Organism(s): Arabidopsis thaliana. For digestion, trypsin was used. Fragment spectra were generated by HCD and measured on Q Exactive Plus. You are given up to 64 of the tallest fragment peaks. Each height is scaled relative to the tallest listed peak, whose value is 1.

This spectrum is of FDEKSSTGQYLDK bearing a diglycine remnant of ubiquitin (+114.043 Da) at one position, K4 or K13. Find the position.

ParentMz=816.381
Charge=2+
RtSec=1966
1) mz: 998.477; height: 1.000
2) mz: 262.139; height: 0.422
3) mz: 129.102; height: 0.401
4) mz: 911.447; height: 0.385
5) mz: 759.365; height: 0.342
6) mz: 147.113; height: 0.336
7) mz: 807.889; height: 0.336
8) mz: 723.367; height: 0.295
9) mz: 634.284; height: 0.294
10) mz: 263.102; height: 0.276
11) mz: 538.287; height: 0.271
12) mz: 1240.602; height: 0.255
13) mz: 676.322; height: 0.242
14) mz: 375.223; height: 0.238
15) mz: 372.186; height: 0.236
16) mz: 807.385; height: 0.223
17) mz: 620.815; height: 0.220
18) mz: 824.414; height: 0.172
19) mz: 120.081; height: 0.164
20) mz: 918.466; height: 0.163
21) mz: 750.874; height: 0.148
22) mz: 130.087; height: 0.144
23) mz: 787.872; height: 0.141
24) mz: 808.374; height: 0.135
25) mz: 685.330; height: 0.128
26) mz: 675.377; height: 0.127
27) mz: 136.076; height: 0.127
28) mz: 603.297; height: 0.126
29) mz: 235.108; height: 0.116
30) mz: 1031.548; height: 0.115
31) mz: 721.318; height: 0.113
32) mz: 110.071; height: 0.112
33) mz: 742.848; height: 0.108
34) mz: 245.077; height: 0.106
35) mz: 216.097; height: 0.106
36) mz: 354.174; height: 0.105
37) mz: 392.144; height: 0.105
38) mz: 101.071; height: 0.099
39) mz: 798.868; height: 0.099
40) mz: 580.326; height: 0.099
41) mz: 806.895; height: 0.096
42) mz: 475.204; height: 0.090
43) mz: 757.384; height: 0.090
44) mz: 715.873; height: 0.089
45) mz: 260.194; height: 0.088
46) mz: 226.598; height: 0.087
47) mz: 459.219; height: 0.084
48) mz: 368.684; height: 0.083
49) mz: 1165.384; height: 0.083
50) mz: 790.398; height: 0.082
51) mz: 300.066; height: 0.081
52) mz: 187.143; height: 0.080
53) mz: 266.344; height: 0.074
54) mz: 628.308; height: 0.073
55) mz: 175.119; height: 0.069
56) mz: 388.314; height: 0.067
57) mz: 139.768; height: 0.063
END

With the modification on K4 there is a fit to y2 at 262.139, y8 at 911.447 and y9 at 998.477; with it on K13 there is not. Localized to K4: FDEK[GG]SSTGQYLDK.

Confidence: near certain, 99%
Peak labels:
ion	m/z
y9	998.477
y2	262.139
y1-18	129.102
y8	911.447
y1	147.113
precursor-18(2+) isotope	807.889
y6	723.367
b4	634.284
b2	263.102
y4	538.287
y10	1240.602
y11-18(2+)	676.322
y3	375.223
internal EK[GG]	372.186
precursor-18(2+)	807.385
y10(2+)	620.815
y7	824.414
imm F	120.081
y1-17	130.087
y11(2+)	685.330
imm Y	136.076
a2	235.108
b5	721.318
y12(2+)	742.848
internal DE	245.077
internal EK[GG]-18	354.174
b3	392.144
imm Q	101.071
b8-17(2+)	475.204
internal EK[GG]S	459.219